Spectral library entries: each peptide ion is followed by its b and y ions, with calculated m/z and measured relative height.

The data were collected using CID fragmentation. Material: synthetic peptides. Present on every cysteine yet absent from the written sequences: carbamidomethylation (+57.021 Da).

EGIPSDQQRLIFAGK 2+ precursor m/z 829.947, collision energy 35
(275.171 40) "y3"
(300.155 40) "b3"
(422.240 130) "y4"
(530.817 70) "y9++"
(535.324 30) "y5"
(562.788 10) "b10++"
(588.330 10) "y10++"
(599.267 30) "b6"
(631.846 10) "y11++"
(648.408 20) "y6"
(680.373 999) "y12++"
(692.865 10) "b12++"
(727.326 10) "b7"
(728.383 30) "b13++"
(736.915 60) "y13++"
(756.894 30) "b14++"
(765.425 240) "y14++"
(804.509 40) "y7"
(932.568 30) "y8"
(1011.485 20) "b9"
(1060.626 150) "y9"
(1124.569 30) "b10"
(1175.653 20) "y10"
(1237.654 160) "b11"
(1262.685 20) "y11"
(1359.738 120) "y12"
(1384.722 70) "b12"
(1455.759 70) "b13"
(1512.781 40) "b14"

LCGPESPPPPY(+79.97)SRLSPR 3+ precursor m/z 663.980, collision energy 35
(272.172 20) "y2"
(274.122 100) "b2"
(331.143 30) "b3"
(359.204 20) "y3"
(428.196 10) "b4"
(472.288 20) "y4"
(479.729 20) "y7++"
(528.255 70) "y8++"
(557.239 60) "b5"
(576.782 320) "y9++"
(625.308 390) "y10++"
(628.389 70) "y5"
(644.271 190) "b6"
(673.834 809) "y11++"
(717.350 230) "y12++"
(741.324 30) "b7"
(759.826 10) "b13++"
(781.872 40) "y13++"
(816.368 20) "b14++"
(830.398 270) "y14++"
(838.376 40) "b8"
(858.909 999) "y15++"
(859.884 100) "b15++"
(908.410 10) "b16++"
(935.429 10) "b9"
(938.924 20) "y16++"
(1055.503 30) "y8"
(1152.556 70) "y9"
(1249.609 20) "y10"

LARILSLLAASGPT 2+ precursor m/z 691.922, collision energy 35
(217.118 250) "y2"
(274.140 200) "y3"
(341.230 40) "b3"
(361.172 330) "y4"
(384.261 10) "b7++"
(432.209 330) "y5"
(454.314 50) "b4"
(476.321 30) "b9++"
(503.246 450) "y6"
(511.840 50) "b10++"
(555.356 30) "b11++"
(567.398 320) "b5"
(583.866 30) "b12++"
(599.861 30) "y12++"
(616.330 300) "y7"
(632.393 340) "b13++"
(654.430 110) "b6"
(729.414 70) "y8"
(767.514 380) "b7"
(816.446 220) "y9"
(880.598 779) "b8"
(929.530 40) "y10"
(951.635 739) "b9"
(1022.672 999) "b10"
(1042.614 40) "y11"
(1109.704 689) "b11"
(1166.726 719) "b12"